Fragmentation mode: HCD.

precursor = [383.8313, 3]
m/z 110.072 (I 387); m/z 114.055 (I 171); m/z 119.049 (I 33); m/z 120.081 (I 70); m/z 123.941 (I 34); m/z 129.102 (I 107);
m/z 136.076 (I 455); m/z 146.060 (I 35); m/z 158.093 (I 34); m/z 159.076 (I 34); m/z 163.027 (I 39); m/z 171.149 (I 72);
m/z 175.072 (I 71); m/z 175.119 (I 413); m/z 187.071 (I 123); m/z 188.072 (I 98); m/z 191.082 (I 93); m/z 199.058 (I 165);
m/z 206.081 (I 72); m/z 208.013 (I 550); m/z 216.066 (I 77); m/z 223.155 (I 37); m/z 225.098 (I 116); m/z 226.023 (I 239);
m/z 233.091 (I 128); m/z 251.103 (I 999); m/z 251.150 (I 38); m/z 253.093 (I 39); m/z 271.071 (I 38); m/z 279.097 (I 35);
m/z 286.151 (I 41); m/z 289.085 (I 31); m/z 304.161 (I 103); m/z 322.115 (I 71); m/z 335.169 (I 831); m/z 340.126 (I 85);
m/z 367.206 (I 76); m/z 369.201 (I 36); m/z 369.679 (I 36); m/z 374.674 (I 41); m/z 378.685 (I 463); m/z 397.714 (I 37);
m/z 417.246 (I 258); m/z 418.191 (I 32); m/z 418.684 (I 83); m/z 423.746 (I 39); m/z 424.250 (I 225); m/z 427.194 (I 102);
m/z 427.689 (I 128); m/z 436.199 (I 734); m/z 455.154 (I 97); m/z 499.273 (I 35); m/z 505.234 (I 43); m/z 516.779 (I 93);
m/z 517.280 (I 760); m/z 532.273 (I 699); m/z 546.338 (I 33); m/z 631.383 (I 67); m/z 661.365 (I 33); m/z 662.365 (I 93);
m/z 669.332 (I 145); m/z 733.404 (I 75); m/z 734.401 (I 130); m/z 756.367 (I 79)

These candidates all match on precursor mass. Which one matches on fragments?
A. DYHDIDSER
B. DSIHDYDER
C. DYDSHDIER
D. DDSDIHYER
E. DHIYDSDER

C = DYDSHDIER.

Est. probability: 99%
Matched peaks: [(110.072, "imm(H)"), (136.076, "imm(Y)"), (158.093, "y1-NH3+"), (175.119, "y1+"), (225.098, "internal-SH"), (251.103, "a2+"), (253.093, "internal-HD"), (279.097, "b2+"), (286.151, "y2-H2O+"), (304.161, "y2+"), (322.115, "internal-DSH-H2O"), (335.169, "y5++"), (340.126, "internal-DSH"), (369.679, "y6-H2O++"), (378.685, "y6++"), (417.246, "y3+"), (427.194, "y7-H2O++"), (427.689, "y7-NH3++"), (436.199, "y7++"), (455.154, "internal-DSHD"), (532.273, "y4+"), (669.332, "y5+"), (756.367, "y6+")]